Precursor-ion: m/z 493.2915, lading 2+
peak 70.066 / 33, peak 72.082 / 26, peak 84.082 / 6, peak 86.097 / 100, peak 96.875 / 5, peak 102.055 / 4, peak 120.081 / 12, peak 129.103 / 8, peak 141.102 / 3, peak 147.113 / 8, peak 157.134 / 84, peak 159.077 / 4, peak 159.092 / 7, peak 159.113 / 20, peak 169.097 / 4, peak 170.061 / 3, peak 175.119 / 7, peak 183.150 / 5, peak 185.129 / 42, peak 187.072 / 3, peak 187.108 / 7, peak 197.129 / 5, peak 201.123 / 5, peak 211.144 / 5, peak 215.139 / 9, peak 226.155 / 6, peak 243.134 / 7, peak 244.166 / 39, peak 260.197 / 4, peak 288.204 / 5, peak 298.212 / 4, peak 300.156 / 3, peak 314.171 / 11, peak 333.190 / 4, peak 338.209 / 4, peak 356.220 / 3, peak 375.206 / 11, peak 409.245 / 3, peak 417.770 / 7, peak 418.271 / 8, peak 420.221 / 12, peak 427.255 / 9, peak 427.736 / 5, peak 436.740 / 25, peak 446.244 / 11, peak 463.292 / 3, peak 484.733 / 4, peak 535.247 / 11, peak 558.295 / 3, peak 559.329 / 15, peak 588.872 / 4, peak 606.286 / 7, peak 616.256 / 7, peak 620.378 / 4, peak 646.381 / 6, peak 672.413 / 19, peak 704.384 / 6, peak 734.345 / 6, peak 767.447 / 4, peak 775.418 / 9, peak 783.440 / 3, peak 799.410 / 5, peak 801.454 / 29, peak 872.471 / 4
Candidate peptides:
- ALELLAMPK (very high, 99%)
Elemental formula: C45H80N10O12S; Calculated mass: 984.5678 Da; Precursor error: +0.7 ppm; Explained intensity: 63%; Bond coverage: 7 of 8; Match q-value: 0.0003; Neutral mass: 984.568 Da
Fragment matches: 70.066 P immonium, 84.082 K-NH3 immonium, 86.097 L/I immonium, 102.055 E immonium, 129.103 y1-H2O, 147.113 y1, 157.134 a2, 185.129 b2, 215.139 internal LE-CO, 226.155 y2-H2O, 243.134 internal LE, 244.166 y2, 298.212 internal LLA, 314.171 b3, 338.209 internal LEL-H2O, 356.220 internal LEL, 375.206 y3, 409.245 b4-H2O, 427.255 b4, 446.244 y4, 559.329 y5, 672.413 y6, 783.440 y7-H2O, 801.454 y7

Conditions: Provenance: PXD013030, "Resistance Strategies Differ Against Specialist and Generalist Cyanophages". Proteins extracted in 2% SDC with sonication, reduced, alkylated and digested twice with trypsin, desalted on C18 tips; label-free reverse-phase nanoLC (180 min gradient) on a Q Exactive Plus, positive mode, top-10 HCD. The protein sample was treated with trypsin for digestion. How were the ions fragmented? By HCD.